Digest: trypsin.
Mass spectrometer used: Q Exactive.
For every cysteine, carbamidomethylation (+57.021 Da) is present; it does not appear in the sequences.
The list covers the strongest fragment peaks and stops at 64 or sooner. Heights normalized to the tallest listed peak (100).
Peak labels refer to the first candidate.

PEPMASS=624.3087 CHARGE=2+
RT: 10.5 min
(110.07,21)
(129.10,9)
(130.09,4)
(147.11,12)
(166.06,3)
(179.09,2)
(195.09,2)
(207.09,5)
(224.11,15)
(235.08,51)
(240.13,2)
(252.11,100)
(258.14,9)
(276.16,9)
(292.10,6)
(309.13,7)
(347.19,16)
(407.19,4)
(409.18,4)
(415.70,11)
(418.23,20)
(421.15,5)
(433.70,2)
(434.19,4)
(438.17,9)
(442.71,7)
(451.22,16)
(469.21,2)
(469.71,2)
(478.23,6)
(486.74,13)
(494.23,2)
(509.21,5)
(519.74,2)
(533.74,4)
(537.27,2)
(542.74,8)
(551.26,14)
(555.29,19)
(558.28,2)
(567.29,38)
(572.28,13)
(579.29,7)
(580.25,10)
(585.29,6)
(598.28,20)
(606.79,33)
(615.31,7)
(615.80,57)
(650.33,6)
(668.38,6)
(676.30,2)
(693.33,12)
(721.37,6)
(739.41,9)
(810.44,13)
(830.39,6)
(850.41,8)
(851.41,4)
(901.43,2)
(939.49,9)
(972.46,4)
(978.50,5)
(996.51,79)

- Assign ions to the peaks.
  * 147.11 = y_1 +K
* 276.16 = y_2 +E
* 347.19 = y_3 +A
* 418.23 = y_4 +A
* 555.29 = y_5 +H
* 668.38 = y_6 +I
* 739.41 = y_7 +A
* 810.44 = y_8 +A
* 939.49 = y_9 +E
* 996.51 = y_10 +G
* 567.29 = y_11²⁺ +H
* 252.11 = b_2 +NH
* 309.13 = b_3 +G
* 438.17 = b_4 +E
* 509.21 = b_5 +A
* 580.25 = b_6 +A
* 693.33 = b_7 +I
* 830.39 = b_8 +H
* 415.70 = b_8²⁺
* 901.43 = b_9 +A
* 451.22 = b_9²⁺
* 972.46 = b_10 +A
* 486.74 = b_10²⁺
* 551.26 = b_11²⁺ +E
* 129.10 = y_1-H2O
* 130.09 = y_1-NH3
* 258.14 = y_2-H2O
* 978.50 = y_10-H2O
* 558.28 = y_11-H2O²⁺
* 235.08 = b_2-NH3
* 292.10 = b_3-NH3
* 421.15 = b_4-NH3
* 676.30 = b_7-NH3
* 407.19 = b_8-NH3²⁺
* 442.71 = b_9-NH3²⁺
* 478.23 = b_10-NH3²⁺
* 542.74 = b_11-NH3²⁺
* 224.11 = a_2
* 615.31 = precursor-H2O²⁺
* 615.80 = precursor-NH3²⁺
* 195.09 = internal HG
* 409.18 = internal HAAE
* 110.07 = immonium H

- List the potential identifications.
  NHGEAAIHAAEK [99%]

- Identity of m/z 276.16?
  m/z 276.16 is labelled y_2, which refers to the last 2 residues (EK), charge 1+.